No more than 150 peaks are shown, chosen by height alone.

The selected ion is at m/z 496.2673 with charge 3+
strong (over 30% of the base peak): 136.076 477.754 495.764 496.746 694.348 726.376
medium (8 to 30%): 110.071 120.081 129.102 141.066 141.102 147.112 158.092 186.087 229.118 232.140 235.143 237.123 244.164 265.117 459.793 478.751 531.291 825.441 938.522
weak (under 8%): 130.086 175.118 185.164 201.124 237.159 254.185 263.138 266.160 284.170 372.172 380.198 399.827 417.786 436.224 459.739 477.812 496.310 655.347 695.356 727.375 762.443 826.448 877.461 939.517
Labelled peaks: 147.112 y1 +K, 284.170 y2 +H, 655.347 y5 +EEL, 726.376 y6 +A, 825.441 y7 +V, 938.522 y8 +L, 186.087 b2 +NA, 129.102 y1-H2O, 130.086 y1-NH3, 266.160 y2-H2O, 158.092 a2, 372.172 int. EEL, 110.071 imm(H), 136.076 imm(Y), 727.375 y6 M+1, 826.448 y7 M+1, 939.517 y8 M+1
Best hit: NATYVLVAEELHK, probability 0.99
Modified residues: none
Formula: C67H107N17O21
Calculated mass: 1485.7827 Da
Share of listed intensity explained: 30%
Bond coverage: 7 of 12
Protein: Lipid droplet organization protein LDO45 (LDO45, P40218)
Protein positions: 25-37
Organism: Saccharomyces cerevisiae
Neutral mass: 1485.780 Da
Stretches of unproven order: N1-A2, T3-V5, E9-L11

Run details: Sampled organism(s): Saccharomyces cerevisiae. Sample details: strain: BY4741; material: cells; genotype: ARD1-protein A tagged; treatment: bait Ard1p (NatA); extract: IgG affinity purification of translating ribosomes (sel-TRAP). Proteins were digested with trypsin. The fragmentation method was HCD, and the measurements were made on Q Exactive.